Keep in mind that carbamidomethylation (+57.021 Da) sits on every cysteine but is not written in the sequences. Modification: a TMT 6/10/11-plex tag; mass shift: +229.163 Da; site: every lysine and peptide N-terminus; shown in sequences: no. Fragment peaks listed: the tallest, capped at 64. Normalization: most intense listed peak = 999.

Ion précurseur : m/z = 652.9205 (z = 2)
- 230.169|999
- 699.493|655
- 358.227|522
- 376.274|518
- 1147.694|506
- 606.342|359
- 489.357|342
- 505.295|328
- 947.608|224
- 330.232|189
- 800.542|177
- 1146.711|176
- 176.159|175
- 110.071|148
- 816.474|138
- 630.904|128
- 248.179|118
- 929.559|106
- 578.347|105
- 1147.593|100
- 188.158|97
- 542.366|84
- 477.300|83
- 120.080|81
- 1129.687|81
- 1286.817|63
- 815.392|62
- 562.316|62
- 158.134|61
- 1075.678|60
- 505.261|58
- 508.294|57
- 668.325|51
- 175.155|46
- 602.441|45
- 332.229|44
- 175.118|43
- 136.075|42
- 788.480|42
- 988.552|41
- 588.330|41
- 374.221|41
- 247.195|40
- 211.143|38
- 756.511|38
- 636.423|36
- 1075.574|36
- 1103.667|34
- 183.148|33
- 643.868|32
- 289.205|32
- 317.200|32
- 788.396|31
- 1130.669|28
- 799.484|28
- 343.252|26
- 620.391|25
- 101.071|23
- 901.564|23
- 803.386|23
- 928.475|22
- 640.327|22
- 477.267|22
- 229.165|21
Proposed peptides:
* QFTPILK (secure)
Elemental formula: C57[13C]8H107N11[15N]2O14
Calculated mass: 1303.8270 Da
Backbone bonds with an ion: 6 of 6
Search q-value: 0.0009
From protein: Thioredoxin domain-containing protein (NEMVEDRAFT_v1g246117, A7SM08)
Location: 53-59
Observed mass: 1303.826 Da
Order not fixed by the main ion series: none
Interpreted peaks: 101.071 imm Q, 120.080 imm F, 183.148 int PI-CO, 211.143 int PI, 230.169 tag ion, 330.232 a1, 358.227 b1, 376.274 y1, 477.300 a2, 489.357 y2, 505.295 b2, 578.347 a3, 588.330 b3-H2O, 602.441 y3, 606.342 b3, 699.493 y4, 788.480 a5, 800.542 y5, 816.474 b5, 901.564 a6, 929.559 b6, 947.608 y6

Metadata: Sample source (organism): Nematostella vectensis. Sample conditions: material: decellularized mesoglea (extracellular matrix). The enzyme used for digestion was trypsin. The data come from Q Exactive.